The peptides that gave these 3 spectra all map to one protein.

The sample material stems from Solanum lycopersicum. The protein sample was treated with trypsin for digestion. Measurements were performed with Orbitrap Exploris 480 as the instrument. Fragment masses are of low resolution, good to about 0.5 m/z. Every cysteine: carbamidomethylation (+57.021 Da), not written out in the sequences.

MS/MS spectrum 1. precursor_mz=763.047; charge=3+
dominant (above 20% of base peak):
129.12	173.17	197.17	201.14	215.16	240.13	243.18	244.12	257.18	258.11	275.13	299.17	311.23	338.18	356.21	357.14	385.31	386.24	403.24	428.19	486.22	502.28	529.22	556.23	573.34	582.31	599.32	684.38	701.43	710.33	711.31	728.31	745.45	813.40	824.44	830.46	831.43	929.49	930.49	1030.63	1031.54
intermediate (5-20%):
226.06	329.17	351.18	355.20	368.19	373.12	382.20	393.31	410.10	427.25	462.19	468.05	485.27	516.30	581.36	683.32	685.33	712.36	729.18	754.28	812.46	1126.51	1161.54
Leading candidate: ELIENEIGNNMTVEQAVQQK
Probability: 0.99
Fragment matches: [(129.12, "y(1)-H2O"), (215.16, "a(2)"), (243.18, "b(2)"), (257.18, "y(2)-H2O"), (258.11, "y(2)-NH3"), (275.13, "y(2)"), (338.18, "b(3)-H2O"), (351.18, "y(6) 2+"), (356.21, "b(3)"), (385.31, "y(3)-H2O"), (386.24, "y(3)-NH3"), (403.24, "y(3)"), (485.27, "b(4)"), (502.28, "y(4)"), (573.34, "y(5)"), (581.36, "y(10) 2+ or b(5)-H2O"), (582.31, "b(5)-NH3"), (599.32, "b(5)"), (683.32, "y(6)-H2O"), (684.38, "y(6)-NH3"), (685.33, "y(6)-NH3 M+1"), (701.43, "y(6)"), (710.33, "b(6)-H2O"), (728.31, "b(6)"), (729.18, "b(6) M+1"), (812.46, "y(7)-H2O"), (813.40, "y(7)-NH3 or a(7)"), (824.44, "b(7)-NH3"), (830.46, "y(7)"), (831.43, "y(7) M+1"), (929.49, "y(8)"), (930.49, "y(8) M+1"), (1030.63, "y(9)"), (1031.54, "y(9) M+1"), (1126.51, "b(10)"), (1161.54, "y(10)")]

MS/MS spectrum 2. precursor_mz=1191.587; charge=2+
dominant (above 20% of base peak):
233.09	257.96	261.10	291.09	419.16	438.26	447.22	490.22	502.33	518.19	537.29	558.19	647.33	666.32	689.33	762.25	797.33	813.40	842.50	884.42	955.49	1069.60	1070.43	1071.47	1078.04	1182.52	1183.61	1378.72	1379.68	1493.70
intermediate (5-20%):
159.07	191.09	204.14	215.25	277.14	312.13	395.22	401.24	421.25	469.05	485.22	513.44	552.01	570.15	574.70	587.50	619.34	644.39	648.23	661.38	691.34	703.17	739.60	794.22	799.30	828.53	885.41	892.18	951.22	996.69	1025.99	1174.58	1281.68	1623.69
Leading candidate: IEPYWAEDPVINAAFEVFSGK
Probability: 0.99
Fragment matches: [(159.07, "Imm-W"), (204.14, "y(2)"), (215.25, "a(2)"), (291.09, "y(3)"), (312.13, "a(3)"), (421.25, "y(4)-NH3"), (438.26, "y(4)"), (485.22, "b(4)-H2O"), (537.29, "y(5)"), (661.38, "a(5)"), (666.32, "y(6)"), (689.33, "b(5)"), (813.40, "y(7)"), (884.42, "y(8)"), (885.41, "y(8) M+1"), (955.49, "y(9)"), (1069.60, "y(10)"), (1070.43, "y(19) 2+"), (1281.68, "y(12)"), (1378.72, "y(13)"), (1379.68, "y(13) M+1"), (1493.70, "y(14)")]

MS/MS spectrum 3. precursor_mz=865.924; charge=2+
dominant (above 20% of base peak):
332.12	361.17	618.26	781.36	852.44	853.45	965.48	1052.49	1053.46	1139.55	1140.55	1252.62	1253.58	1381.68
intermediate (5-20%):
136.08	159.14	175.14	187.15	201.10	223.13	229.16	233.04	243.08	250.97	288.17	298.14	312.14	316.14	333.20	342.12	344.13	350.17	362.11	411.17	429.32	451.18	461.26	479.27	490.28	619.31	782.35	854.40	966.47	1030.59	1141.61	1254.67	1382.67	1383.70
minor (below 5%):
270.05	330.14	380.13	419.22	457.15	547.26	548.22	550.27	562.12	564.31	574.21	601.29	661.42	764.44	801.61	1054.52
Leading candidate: YSVELSSIAYGAEWR
Probability: 0.99
Fragment matches: [(159.14, "Imm-W"), (175.14, "y(1)"), (223.13, "a(2)"), (233.04, "b(2)-H2O"), (250.97, "b(2)"), (332.12, "b(3)-H2O"), (344.13, "y(2)-NH3"), (350.17, "b(3)"), (361.17, "y(2)"), (362.11, "y(2) M+1"), (451.18, "a(4)"), (461.26, "b(4)-H2O"), (479.27, "b(4)"), (490.28, "y(3)"), (564.31, "a(5)"), (574.21, "b(5)-H2O"), (601.29, "y(5)-NH3"), (618.26, "y(5)"), (619.31, "y(5) M+1"), (661.42, "b(6)-H2O"), (764.44, "y(6)-NH3"), (781.36, "y(6)"), (782.35, "y(6) M+1"), (852.44, "y(7)"), (853.45, "y(7) M+1"), (965.48, "y(8)"), (966.47, "y(8) M+1"), (1052.49, "y(9)"), (1053.46, "y(9) M+1"), (1139.55, "y(10)"), (1140.55, "y(10) M+1"), (1252.62, "y(11)"), (1253.58, "y(11) M+1"), (1381.68, "y(12)"), (1382.67, "y(12) M+1")]

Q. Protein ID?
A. Lipoxygenase (loxC, Q96573).

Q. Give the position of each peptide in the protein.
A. ELIENEIGNNMTVEQAVQQK (439-458), YSVELSSIAYGAEWR (617-631), IEPYWAEDPVINAAFEVFSGK (826-846).

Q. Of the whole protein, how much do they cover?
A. Together they cover 56 out of 896 residues (6%).